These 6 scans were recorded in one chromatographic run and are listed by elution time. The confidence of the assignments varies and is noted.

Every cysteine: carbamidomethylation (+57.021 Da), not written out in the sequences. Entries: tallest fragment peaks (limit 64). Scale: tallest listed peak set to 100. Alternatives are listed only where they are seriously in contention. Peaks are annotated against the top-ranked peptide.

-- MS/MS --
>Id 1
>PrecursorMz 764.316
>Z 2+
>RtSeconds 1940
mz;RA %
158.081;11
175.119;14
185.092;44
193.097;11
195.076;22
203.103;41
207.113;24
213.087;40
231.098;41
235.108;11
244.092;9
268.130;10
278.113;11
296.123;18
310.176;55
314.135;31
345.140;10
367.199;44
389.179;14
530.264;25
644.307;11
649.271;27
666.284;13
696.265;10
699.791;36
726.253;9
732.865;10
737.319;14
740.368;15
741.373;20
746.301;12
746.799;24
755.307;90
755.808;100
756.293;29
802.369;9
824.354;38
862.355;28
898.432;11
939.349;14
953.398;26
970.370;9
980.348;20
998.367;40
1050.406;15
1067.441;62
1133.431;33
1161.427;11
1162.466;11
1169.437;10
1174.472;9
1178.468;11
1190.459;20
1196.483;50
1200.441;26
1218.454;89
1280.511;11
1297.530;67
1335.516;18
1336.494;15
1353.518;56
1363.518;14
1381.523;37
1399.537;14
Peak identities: no assignments
Match: no reliable match
Precursor neutral mass: 1526.617 Da

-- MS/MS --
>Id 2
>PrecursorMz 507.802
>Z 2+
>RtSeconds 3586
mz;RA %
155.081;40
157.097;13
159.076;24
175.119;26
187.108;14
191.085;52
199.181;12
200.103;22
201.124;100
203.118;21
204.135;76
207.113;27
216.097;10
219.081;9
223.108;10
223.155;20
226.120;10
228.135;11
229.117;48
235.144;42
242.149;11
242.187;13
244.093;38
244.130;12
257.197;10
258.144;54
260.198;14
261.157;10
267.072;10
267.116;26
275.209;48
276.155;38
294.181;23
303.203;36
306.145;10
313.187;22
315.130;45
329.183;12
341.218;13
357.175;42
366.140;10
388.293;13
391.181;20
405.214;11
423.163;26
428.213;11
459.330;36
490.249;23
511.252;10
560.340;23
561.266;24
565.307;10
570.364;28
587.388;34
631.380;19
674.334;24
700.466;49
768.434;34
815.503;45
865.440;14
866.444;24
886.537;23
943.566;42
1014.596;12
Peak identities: 275.209 -> y2 +KK | 388.293 -> y3 +L | 459.330 -> y4 +A | 587.388 -> y5 +Q | 700.466 -> y6 +L | 815.503 -> y7 +D | 886.537 -> y8 +A | 943.566 -> y9 +G | 200.103 -> b3 +AGA | 315.130 -> b4 +D | 428.213 -> b5 +L | 257.197 -> y2-H2O | 570.364 -> y5-NH3 | 1014.596 -> precursor | 244.093 -> int GAD | 313.187 -> int LQA | 357.175 -> int DLQ
Match: AGADLQALKK
Posterior probability: 0.99
Precursor neutral mass: 1013.589 Da | Stretches of unproven order: none

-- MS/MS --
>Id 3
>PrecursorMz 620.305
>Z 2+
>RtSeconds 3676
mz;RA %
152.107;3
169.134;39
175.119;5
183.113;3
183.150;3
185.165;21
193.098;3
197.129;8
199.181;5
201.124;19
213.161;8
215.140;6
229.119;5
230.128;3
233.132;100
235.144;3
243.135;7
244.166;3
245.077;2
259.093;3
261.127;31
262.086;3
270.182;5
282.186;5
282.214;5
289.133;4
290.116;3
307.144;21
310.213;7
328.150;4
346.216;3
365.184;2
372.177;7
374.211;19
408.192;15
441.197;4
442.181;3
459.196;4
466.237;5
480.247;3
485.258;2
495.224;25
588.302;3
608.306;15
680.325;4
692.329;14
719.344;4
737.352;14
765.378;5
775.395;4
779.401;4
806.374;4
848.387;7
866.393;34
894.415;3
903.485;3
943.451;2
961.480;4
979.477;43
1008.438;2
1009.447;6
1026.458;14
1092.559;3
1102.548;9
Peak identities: no assignments
Match: unknown
Precursor neutral mass: 1238.595 Da

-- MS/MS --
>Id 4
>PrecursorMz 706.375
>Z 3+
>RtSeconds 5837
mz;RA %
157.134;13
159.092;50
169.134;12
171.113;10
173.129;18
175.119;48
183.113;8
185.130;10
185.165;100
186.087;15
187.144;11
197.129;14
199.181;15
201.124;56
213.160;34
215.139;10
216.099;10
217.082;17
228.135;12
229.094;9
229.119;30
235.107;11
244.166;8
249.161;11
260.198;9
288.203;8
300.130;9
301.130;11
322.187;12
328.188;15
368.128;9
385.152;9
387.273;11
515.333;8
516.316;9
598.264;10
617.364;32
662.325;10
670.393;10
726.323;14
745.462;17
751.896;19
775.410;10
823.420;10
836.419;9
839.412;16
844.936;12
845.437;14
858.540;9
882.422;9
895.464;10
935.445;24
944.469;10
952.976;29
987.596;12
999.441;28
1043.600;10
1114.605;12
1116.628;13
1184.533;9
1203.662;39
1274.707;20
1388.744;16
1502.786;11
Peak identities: 260.198 -> y2 +IK | 745.462 -> y6 | 987.596 -> y8 +EL | 1116.628 -> y9 +E | 1203.662 -> y10 +S | 1274.707 -> y11 +A | 1388.744 -> y12 +N | 1502.786 -> y13 +N | 751.896 -> y13^2+ | 844.936 -> y14^2+ +W | 895.464 -> y15^2+ +T | 952.976 -> y16^2+ +D | 213.160 -> b2 +VI | 328.188 -> b3 +D | 836.419 -> y14-NH3^2+ | 944.469 -> y16-NH3^2+ | 185.165 -> a2 | 159.092 -> Imm-W | 845.437 -> y14^2+ M+1
Match: VIDTWNNASEELK(+14.02)TE(+14.02)VIK
Posterior probability: 0.70
Also possible: VIDTWNNASEE(+14.02)LKTE(+14.02)VIK (prob. 0.05); VIDTWNNASEE(+14.02)LK(+14.02)TEVIK (prob. 0.05)
Precursor neutral mass: 2116.103 Da

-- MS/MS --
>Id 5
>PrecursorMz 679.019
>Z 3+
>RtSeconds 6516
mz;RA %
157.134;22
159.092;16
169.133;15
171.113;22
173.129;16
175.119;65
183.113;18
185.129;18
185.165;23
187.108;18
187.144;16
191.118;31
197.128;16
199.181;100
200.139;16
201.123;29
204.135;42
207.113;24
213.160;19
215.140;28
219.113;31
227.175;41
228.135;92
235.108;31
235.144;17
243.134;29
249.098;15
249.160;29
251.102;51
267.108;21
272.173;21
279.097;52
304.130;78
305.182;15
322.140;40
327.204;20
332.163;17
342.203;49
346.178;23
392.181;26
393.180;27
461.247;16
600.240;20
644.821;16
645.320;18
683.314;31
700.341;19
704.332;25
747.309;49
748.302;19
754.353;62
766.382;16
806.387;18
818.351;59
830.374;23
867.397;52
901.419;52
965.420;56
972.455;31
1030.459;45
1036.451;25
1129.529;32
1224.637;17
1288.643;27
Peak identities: 204.135 -> y2 +GK | 1288.643 -> y11 | 644.821 -> y11^2+ | 227.175 -> b2 +LL | 342.203 -> b3 +D | 187.108 -> y2-NH3 | 766.382 -> y7-CH4SO | 1224.637 -> y11-CH4SO | 700.341 -> y12-H2O^2+ | 199.181 -> a2 | 645.320 -> y11^2+ M+1
Match: LLDYIEPTFIHVM(+15.99)QDGK
Posterior probability: 0.60
Precursor neutral mass: 2034.035 Da

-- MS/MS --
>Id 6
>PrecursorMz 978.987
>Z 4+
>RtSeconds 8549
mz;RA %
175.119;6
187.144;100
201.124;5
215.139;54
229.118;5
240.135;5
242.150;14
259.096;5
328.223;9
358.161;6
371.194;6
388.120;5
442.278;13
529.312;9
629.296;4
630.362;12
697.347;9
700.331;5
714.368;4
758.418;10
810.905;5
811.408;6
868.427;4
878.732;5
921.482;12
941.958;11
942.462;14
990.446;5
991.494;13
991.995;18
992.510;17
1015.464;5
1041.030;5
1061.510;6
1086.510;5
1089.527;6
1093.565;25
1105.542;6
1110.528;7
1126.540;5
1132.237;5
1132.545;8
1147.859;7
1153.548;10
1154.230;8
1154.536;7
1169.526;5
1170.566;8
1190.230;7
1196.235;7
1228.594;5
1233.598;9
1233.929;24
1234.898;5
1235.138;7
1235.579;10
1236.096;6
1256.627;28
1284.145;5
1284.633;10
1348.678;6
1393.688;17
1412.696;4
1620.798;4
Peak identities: 175.119 -> y1 +R | 442.278 -> y4 +PLG | 529.312 -> y5 +S | 630.362 -> y6 +T | 758.418 -> y7 +Q | 921.482 -> y8 +Y | 992.510 -> y9 +A | 1093.565 -> y10 +T | 1256.627 -> y11 +Y | 1393.688 -> y12 +H | 697.347 -> y12^2+ | 810.905 -> y14^2+ +NL | 868.427 -> y15^2+ +D | 941.958 -> y16^2+ +F | 991.494 -> y17^2+ +V | 1041.030 -> y18^2+ +V | 1105.542 -> y19^2+ +E | 215.139 -> b2 +TI | 328.223 -> b3 +L | 187.144 -> a2 | 201.124 -> int EV-CO | 229.118 -> int EV | 242.150 -> int LQ | 358.161 -> int EEV | 371.194 -> int LQE | 811.408 -> y14^2+ M+1 | 942.462 -> y16^2+ M+1 | 991.995 -> y17^2+ M+1
Match: TILQEMEEVEKLEEEVVFDNLHYTAYQTSPLGR with an M+2 precursor
Posterior probability: 0.90
Also possible: TILQ(+0.98)EMEEVEKLEEEVVFDNLHYTAYQTSPLGR with an M+1 precursor (prob. 0.10)
Precursor neutral mass: 3911.919 Da (M+2 peak) | Stretches of unproven order: T1-I2, Q4-E14, N20-L21, P30-G32

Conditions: Digestion enzyme: trypsin. Instrument of acquisition: Q Exactive.